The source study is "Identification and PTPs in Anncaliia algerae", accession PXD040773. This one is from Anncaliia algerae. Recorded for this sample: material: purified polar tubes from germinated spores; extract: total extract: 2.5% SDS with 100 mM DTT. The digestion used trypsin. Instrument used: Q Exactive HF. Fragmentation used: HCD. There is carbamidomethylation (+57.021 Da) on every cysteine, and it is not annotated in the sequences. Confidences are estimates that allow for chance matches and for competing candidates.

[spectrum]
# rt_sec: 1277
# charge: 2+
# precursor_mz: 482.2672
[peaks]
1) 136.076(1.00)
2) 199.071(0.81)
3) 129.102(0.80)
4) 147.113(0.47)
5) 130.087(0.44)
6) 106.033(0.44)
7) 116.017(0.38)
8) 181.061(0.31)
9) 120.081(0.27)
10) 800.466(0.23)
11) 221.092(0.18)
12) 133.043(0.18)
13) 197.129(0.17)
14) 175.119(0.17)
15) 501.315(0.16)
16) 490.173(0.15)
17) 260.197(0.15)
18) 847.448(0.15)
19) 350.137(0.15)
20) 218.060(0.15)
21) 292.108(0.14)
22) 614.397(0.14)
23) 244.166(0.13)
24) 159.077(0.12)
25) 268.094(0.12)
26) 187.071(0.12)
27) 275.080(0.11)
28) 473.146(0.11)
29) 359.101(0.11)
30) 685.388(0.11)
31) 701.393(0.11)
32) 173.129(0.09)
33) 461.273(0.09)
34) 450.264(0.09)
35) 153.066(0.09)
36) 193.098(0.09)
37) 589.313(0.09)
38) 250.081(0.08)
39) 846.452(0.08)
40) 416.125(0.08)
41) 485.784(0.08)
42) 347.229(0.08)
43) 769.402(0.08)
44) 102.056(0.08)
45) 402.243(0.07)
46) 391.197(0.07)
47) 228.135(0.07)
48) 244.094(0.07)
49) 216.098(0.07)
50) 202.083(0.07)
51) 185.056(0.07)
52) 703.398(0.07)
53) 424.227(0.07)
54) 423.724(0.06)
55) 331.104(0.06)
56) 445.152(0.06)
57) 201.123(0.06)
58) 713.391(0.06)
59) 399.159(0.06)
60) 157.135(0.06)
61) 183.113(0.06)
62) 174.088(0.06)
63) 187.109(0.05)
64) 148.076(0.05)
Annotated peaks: 175.12 = y1 +R; 402.24 = y3 +NI; 501.32 = y4 +V; 614.40 = y5 +I; 800.47 = y7 +GE; 221.09 = b2 +YG; 350.14 = b3 +E; 193.10 = a2; 102.06 = Imm-E; 136.08 = Imm-Y
Top candidate: YGEIVNIR (firm, 99%)
Chemical formula: C43H70N12O13
Error: +1.4 ppm
Matched intensity: 22%
Backbone bonds with an ion: 6 of 7
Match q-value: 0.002
Taxon: Anncaliia algerae
Order not shown by the fragments: N6-I7